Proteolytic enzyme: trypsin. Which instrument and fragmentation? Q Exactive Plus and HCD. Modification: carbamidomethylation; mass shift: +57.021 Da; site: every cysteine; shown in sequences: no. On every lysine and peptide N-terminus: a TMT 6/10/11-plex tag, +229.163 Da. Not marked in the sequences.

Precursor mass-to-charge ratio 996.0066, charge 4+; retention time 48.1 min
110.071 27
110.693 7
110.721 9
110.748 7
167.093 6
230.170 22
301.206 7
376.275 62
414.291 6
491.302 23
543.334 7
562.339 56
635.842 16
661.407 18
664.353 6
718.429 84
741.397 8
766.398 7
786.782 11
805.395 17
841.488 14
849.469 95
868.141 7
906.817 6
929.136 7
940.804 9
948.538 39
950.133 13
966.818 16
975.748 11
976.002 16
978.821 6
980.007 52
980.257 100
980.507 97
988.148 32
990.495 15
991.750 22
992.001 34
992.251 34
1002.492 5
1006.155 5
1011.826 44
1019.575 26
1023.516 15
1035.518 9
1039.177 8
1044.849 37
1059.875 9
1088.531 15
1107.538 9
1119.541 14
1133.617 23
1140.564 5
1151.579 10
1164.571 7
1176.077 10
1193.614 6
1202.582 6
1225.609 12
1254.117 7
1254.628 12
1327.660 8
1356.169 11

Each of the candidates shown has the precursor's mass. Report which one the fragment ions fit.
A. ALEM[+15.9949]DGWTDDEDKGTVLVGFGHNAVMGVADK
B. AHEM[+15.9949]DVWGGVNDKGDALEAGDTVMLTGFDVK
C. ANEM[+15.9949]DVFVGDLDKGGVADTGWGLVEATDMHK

Answer: A
Matched b and y fragment ions: 32 for A, 3 for B and 5 for C.

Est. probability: 99%
Fragment matches: 110.071 -> imm(H); 230.170 -> intact tag; 301.206 -> b1+; 376.275 -> y1+; 414.291 -> b2+; 491.302 -> y2+; 543.334 -> b3+; 562.339 -> y3+; 635.842 -> y10++; 661.407 -> y4+; 664.353 -> y11++; 718.429 -> y5+; 741.397 -> b5-CH4SO+; 766.398 -> y13++; 786.782 -> y19+++; 805.395 -> b5+; 849.469 -> y6+; 868.141 -> y21+++; 948.538 -> y7+; 950.133 -> b22+++; 980.007 -> prec-CH4SO++++; 980.257 -> prec-CH4SO++++ iso1; 980.507 -> prec-CH4SO++++ iso2; 988.148 -> b23+++; 991.750 -> prec-NH3++++; 992.001 -> prec-NH3++++ iso1; 992.251 -> prec-NH3++++ iso2; 1011.826 -> b24+++; 1019.575 -> y8+; 1044.849 -> b25+++; 1088.531 -> b26+++; 1107.538 -> b27+++; 1119.541 -> b16++; 1133.617 -> y9+; 1140.564 -> b28+++; 1176.077 -> b17++; 1202.582 -> b30+++; 1225.609 -> b18++; 1254.117 -> b19++; 1254.628 -> b19++ iso1; 1327.660 -> b20++; 1356.169 -> b21++